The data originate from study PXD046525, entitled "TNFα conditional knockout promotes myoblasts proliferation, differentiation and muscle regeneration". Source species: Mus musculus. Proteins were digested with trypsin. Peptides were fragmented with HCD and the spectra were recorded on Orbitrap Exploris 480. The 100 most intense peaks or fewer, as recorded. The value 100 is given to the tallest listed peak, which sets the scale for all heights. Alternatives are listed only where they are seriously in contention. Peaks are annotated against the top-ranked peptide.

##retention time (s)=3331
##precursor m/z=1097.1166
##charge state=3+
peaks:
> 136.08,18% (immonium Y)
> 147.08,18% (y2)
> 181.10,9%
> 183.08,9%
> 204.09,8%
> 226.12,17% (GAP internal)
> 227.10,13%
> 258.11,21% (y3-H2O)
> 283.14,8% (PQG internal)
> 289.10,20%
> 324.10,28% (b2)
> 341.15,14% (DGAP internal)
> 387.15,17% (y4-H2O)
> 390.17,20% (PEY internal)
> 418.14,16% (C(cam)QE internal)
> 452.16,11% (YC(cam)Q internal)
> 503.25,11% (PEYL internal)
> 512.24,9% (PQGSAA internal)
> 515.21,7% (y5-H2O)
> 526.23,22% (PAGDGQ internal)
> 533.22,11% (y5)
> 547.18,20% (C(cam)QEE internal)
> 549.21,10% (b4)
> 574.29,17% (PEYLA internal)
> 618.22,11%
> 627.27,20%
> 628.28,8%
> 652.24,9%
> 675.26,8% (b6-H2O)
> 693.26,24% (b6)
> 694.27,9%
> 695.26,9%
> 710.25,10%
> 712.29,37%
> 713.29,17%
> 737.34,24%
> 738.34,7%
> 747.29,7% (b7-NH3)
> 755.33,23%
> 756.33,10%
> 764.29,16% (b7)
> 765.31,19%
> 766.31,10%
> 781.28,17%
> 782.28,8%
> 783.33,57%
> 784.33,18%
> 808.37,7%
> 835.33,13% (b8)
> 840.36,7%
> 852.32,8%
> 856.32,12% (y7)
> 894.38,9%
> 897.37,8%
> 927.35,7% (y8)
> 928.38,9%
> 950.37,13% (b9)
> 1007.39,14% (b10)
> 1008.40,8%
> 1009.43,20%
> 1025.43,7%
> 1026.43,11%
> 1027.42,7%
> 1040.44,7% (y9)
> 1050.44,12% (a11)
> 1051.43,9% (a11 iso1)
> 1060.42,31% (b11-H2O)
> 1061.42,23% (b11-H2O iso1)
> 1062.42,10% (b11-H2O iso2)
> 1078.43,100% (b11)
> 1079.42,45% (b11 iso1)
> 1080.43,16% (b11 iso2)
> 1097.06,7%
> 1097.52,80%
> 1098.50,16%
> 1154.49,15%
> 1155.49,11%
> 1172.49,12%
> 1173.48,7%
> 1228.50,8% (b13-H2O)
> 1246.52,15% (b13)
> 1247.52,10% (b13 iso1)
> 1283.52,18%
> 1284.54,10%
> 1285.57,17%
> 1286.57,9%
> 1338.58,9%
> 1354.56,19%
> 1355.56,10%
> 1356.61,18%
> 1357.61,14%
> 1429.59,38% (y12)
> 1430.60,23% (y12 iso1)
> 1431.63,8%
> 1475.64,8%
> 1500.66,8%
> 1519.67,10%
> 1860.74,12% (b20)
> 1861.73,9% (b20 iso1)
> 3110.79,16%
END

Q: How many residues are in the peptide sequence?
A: 32 residues in total.

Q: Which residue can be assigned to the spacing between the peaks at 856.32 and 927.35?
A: That is a gap of 71.03, so it matches alanine (A) (residue mass 71.04).

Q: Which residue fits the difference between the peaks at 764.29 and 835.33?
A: Gap 71.04: alanine (A), residue mass 71.04.

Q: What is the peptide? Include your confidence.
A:
1) YC(cam)PQGSAADGAPAGDGQGEAPEYLAYC(cam)QEEAG (99%)